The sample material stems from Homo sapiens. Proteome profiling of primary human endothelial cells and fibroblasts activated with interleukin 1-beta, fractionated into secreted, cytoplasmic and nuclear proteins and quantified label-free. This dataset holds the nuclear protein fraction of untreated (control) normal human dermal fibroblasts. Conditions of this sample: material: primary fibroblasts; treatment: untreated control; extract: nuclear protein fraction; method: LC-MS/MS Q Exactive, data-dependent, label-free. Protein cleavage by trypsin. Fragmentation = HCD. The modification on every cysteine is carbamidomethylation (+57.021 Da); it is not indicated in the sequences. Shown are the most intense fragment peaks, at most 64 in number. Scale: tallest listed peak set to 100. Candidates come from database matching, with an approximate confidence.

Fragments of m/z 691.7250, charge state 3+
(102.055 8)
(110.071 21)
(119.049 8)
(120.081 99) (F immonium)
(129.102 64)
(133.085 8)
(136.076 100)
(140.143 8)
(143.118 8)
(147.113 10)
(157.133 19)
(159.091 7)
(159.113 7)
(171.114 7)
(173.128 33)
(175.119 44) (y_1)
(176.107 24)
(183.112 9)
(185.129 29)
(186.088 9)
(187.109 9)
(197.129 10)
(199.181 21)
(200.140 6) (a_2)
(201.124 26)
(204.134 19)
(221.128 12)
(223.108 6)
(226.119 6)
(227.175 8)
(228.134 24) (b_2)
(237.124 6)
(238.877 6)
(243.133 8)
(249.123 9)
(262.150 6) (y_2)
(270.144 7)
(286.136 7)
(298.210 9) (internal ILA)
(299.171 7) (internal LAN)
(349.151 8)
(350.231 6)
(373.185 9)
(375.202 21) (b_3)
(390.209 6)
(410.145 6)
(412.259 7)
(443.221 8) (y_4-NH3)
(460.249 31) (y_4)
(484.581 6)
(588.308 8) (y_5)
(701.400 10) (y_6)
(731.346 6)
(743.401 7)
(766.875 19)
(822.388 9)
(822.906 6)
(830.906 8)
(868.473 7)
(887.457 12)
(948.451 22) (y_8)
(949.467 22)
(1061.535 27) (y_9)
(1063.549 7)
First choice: LNFILANIILSCIQPTSR [99%]
Modifications: only the fixed ones
Formula: C93H157N25O26S
Calculated mass: 2072.1452 Da
Matched intensity: 32%
Protein: Sterile alpha motif domain-containing protein 9 (SAMD9, Q5K651)
Position in protein: 1386-1403
Precursor neutral mass: 2072.153 Da
Order not shown by the fragments: L1-N2, I4-I9, S11-C12, P15-T16